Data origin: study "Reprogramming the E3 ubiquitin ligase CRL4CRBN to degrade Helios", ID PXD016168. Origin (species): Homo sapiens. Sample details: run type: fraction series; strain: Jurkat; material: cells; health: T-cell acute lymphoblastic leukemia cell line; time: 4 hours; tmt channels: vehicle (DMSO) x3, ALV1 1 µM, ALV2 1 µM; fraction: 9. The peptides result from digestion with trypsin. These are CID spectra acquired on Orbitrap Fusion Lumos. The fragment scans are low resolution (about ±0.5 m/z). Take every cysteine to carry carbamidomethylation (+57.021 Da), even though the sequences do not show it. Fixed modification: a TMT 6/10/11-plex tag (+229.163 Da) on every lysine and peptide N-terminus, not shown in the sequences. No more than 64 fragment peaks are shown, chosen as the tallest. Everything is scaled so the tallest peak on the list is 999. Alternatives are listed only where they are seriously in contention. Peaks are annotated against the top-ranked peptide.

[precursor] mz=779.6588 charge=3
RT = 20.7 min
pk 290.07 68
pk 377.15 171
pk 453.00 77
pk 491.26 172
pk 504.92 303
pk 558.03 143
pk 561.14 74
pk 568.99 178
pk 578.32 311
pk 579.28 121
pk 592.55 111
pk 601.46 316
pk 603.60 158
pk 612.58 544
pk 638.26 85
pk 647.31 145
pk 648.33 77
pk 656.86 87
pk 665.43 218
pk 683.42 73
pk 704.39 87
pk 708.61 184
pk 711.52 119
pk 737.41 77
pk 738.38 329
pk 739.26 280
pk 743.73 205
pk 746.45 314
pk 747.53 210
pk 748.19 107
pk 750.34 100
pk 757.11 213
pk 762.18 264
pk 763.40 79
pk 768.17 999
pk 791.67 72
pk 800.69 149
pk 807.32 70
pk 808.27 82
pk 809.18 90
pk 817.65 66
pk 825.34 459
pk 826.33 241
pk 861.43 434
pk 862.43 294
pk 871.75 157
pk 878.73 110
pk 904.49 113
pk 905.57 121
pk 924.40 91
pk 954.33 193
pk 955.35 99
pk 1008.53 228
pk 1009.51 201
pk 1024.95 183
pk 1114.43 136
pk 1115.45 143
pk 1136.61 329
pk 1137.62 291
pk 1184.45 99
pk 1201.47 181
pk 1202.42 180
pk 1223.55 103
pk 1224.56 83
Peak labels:
ion	m/z
y3	377.15
y4	491.26
y5	578.32
y6	738.38
y7	825.34
y8	954.33
y9	1114.43
y9^2+	558.03
y10	1201.47
y10^2+	601.46
y11^2+	665.43
b4	647.31
b5	746.45
b6	861.43
b7	1008.53
b7^2+	504.92
b8	1136.61
b9	1223.55
b9^2+	612.58
b11^2+	757.11
b12^2+	800.69
y7-18	807.32
y10-17	1184.45
b10-18^2+	683.42
b12-18^2+	791.67
y5 isotope	579.28
b4 isotope	648.33
y7 isotope	826.33
b6 isotope	862.43
y8 isotope	955.35
b8 isotope	1137.62
b9 isotope	1224.56
Rank 1: SQSDVDFQSCESCSNSDR
Reliability: near certain, 99%
Modified residues: only the fixed ones | Error: +2.6 ppm | Bond coverage: 12 of 17 | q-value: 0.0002 | Protein: Ubiquitin carboxyl-terminal hydrolase 33 (USP33, Q8TEY7) | Species: Homo sapiens | Observed mass: 2335.955 Da | Order not fixed by the main ion series: S1-D4, S16-R18